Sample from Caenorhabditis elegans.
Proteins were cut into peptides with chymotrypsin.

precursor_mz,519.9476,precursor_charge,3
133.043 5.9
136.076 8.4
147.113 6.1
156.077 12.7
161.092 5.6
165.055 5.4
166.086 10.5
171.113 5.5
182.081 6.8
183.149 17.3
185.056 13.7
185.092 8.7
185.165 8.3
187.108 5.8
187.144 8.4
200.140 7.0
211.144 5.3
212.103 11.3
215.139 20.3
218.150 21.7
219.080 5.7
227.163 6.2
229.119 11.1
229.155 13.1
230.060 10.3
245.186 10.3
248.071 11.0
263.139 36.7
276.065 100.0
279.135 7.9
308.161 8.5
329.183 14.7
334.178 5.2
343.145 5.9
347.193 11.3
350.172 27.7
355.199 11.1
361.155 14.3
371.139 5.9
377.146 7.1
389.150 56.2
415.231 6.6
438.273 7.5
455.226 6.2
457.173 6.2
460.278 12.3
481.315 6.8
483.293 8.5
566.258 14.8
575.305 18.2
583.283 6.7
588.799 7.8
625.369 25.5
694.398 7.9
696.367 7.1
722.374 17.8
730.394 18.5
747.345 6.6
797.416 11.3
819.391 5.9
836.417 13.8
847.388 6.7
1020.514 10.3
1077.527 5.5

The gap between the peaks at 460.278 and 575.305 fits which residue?
The residue mass of aspartate (D) is 115.027, which matches the gap of 115.027.

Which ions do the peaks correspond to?
y1	147.11
y2-H2O	200.14
y2	218.15
y3-H2O	329.18
y3	347.19
y4	460.28
b5	481.32
y5	575.31
b7	625.37
y6	722.37
y7-NH3	819.39
y7	836.42
y10	1077.53

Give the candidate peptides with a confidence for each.
AAKPISGPNFDIEAK (99%)

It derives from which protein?
Large ribosomal subunit protein bL9m (mrpl-9, Q95X39), residues 181 to 195.

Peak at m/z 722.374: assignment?
The ion at m/z 722.374 is y6, corresponding to the last 6 residues (FDIEAK), charge 1+.

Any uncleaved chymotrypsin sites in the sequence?
The missed-cleavage count is 1, with no cut after F10.

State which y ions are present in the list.
y1, y2, y3, y4, y5, y6, y7 and y10.